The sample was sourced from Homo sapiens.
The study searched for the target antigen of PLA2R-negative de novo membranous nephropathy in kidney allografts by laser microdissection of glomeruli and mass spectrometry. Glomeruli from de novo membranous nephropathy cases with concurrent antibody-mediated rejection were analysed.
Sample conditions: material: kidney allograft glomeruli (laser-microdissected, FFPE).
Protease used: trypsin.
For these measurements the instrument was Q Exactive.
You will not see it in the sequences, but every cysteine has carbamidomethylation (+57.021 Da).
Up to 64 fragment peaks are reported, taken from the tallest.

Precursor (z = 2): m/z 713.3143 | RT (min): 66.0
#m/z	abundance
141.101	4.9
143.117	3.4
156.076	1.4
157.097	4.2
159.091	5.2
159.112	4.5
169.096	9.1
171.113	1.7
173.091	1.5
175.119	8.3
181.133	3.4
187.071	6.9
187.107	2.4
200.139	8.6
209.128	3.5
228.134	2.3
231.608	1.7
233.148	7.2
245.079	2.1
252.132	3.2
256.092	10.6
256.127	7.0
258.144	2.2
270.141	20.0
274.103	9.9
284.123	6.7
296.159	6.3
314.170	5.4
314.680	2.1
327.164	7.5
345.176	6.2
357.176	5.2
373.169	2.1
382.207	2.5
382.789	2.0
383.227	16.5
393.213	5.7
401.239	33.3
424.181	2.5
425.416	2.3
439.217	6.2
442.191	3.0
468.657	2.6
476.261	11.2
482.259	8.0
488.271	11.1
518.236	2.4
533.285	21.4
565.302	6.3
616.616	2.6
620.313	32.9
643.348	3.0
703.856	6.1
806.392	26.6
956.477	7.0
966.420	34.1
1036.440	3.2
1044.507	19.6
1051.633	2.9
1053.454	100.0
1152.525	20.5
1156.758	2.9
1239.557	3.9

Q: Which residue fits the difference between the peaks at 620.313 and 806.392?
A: The peaks are 186.079 apart, matching tryptophan (W) with residue mass 186.079.

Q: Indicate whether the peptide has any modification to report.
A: Yes. Present: deamidation on N2.

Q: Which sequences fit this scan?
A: AN[+0.9840]SVSCWSGPGFR, secure

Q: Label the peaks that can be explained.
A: 175.119 [y1]; 476.261 [y4]; 533.285 [y5]; 620.313 [y6]; 806.392 [y7]; 966.420 [y8]; 1053.454 [y9]; 1152.525 [y10]; 1239.557 [y11]; 187.071 [b2]; 274.103 [b3]; 373.169 [b4]; 256.092 [b3-H2O]; 442.191 [b5-H2O]; 345.176 [a4]; 159.112 [internal SV-CO]; 169.096 [internal SV-H2O]; 187.107 [internal SV]; 159.091 [imm. W]

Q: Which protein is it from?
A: Keratin, type II cuticular Hb4 (KRT84, Q9NSB2), residues 33 to 45.

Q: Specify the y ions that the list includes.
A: y1, y4, y5, y6, y7, y8, y9, y10 and y11.

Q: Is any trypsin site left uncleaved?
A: Missed cleavages: none.

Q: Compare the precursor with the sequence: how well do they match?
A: The calculated m/z comes out at 713.3144, for an error of -0.2 ppm.